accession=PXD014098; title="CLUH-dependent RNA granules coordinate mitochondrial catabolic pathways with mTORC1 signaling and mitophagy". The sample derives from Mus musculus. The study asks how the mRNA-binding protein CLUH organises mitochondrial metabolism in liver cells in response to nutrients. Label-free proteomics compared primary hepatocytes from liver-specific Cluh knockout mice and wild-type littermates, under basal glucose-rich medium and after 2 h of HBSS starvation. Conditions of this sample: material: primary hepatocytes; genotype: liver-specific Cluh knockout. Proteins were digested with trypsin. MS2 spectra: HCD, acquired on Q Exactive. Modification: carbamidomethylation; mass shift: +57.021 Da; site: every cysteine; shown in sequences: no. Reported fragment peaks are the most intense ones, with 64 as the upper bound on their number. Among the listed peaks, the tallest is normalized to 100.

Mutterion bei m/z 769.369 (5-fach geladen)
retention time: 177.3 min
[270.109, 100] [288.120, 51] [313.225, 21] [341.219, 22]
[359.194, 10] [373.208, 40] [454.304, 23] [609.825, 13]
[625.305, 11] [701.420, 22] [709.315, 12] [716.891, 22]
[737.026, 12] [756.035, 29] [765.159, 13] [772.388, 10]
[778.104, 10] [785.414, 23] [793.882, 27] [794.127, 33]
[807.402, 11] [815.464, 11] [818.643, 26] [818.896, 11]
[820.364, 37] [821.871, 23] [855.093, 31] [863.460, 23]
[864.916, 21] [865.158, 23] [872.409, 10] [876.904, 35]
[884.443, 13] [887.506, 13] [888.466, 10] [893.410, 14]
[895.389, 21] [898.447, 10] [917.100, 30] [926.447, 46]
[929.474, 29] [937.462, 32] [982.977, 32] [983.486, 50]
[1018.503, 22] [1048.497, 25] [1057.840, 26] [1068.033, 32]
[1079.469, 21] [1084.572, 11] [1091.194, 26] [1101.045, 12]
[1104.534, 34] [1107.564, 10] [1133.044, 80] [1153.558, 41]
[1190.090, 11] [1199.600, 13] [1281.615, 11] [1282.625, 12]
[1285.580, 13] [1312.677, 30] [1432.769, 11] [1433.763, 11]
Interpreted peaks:
y3	373.208
y6	701.420
y7	887.506
y12	1432.769
y12^2+	716.891
y13^2+	785.414
y15^2+	863.460
y17^2+	1018.503
y19^2+	1104.534
y20^2+	1133.044
y23^2+	1281.615
y28^3+	1057.840
b3	288.120
y20-CH4SO^2+	1101.045
b3-H2O	270.109
b18-H2O^2+	895.389
y12 M+1	1433.763
Top hit: ASEVGEVDLEHDPSLGGDYM(ox)GVHPMGLFWSLKPEK, probable, 90%
Formula: C171H256N42O55S2
Monoisotopic mass: 3841.7968 Da
Cleavages seen: 12 of 34
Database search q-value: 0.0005
Organism: Mus musculus
Residues whose order the peaks leave open: A1-E3, V4-V7, D8-D12, P13-L15, G17-D18, Y19-M20, G21-V22, P24-F28, S30-K32, P33-K35